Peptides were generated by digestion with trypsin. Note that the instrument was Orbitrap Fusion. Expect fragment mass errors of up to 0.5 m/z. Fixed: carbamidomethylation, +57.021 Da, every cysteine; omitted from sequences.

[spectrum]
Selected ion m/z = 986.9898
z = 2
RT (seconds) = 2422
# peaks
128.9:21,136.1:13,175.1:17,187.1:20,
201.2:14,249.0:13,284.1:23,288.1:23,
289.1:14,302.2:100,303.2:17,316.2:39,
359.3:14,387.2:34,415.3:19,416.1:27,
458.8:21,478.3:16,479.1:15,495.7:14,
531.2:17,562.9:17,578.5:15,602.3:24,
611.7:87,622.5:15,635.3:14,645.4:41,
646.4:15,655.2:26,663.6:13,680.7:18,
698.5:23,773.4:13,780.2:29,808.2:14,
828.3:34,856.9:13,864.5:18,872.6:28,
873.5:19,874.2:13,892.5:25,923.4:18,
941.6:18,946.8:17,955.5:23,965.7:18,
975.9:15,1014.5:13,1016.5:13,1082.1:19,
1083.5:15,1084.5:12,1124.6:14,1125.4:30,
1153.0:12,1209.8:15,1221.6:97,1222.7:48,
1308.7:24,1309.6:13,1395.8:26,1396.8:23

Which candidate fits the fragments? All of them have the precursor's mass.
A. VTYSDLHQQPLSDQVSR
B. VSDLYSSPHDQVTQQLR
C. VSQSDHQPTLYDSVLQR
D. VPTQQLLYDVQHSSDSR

VSDLYSSPHDQVTQQLR, candidate B. b and y ions matched to peaks: 3 for A, 18 for B, 5 for C and 3 for D.

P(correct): 99%
Matched peaks: y1 (175.1) | y2 (288.1) | y3 (416.1) | y5 (645.4) | y7 (872.6) | y9 (1124.6) | y9^2+ (562.9) | y10 (1221.6) | y10^2+ (611.7) | y11 (1308.7) | y11^2+ (655.2) | y12 (1395.8) | y12^2+ (698.5) | y13^2+ (780.2) | b2 (187.1) | b3 (302.2) | b4 (415.3) | b5 (578.5) | b3-18 (284.1) | b10-18 (1083.5) | a4 (387.2) | immonium Y (136.1) | y5 isotope (646.4) | y7 isotope (873.5) | b10-18 isotope (1084.5) | y10 isotope (1222.7) | y11 isotope (1309.6) | y12 isotope (1396.8)